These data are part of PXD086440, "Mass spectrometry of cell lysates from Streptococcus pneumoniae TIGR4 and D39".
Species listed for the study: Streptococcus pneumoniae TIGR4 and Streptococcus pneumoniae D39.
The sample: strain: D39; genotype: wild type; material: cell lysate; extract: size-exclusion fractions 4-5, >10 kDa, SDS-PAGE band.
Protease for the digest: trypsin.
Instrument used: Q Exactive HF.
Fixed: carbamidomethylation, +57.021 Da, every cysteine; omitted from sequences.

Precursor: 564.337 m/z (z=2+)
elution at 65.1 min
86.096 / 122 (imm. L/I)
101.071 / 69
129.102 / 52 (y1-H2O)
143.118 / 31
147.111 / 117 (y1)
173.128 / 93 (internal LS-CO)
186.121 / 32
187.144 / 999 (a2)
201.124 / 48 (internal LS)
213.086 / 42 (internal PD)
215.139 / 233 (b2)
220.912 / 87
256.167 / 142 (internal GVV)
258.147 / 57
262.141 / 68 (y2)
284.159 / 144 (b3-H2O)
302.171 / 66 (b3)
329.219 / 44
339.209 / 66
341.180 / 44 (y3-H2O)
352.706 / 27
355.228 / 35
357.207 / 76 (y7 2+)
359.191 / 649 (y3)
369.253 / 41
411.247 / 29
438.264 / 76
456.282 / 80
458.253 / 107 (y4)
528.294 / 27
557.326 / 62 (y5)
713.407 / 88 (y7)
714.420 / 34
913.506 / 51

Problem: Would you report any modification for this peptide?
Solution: None.

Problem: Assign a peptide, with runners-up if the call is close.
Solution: TLSLGVVVPDK, confident

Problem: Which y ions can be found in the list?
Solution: y1, y2, y3, y4, y5 and y7.

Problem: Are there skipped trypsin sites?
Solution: No missed sites.